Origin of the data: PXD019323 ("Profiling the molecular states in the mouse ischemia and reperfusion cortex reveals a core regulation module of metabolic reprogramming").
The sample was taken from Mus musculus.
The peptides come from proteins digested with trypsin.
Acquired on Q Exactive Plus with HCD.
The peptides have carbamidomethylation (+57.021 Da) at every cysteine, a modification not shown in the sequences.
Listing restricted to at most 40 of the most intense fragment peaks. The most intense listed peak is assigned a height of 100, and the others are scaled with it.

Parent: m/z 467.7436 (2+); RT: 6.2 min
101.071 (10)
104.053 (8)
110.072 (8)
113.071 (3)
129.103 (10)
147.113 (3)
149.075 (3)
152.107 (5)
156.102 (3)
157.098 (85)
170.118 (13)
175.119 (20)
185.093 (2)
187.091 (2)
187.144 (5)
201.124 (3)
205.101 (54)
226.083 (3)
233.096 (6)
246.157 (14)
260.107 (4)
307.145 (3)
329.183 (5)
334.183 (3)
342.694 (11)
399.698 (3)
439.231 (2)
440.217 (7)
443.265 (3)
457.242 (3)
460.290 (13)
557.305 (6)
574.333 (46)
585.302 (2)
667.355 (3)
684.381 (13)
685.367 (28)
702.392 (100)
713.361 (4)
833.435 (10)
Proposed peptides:
* TMQNK[hydroxyisobutyryl]AR (confidence 0.90)
Mods: hydroxyisobutyrylation on K5
Molecular formula: C37H67N13O13S
Calculated monoisotopic mass: 933.4702 Da
Error: +2.6 ppm
Share of listed intensity explained: 62%
Order not shown by the fragments: none
Assigned peaks: 175.12 (y1), 246.16 (y2), 460.29 (y3), 574.33 (y4), 702.39 (y5), 833.44 (y6), 233.10 (b2), 443.27 (y3-NH3), 557.31 (y4-NH3), 685.37 (y5-NH3), 205.10 (a2), 260.11 (MQ internal), 329.18 (NK[hydroxyisobutyryl] internal), 457.24 (QNK[hydroxyisobutyryl] internal), 101.07 (imm(Q)), 104.05 (imm(M))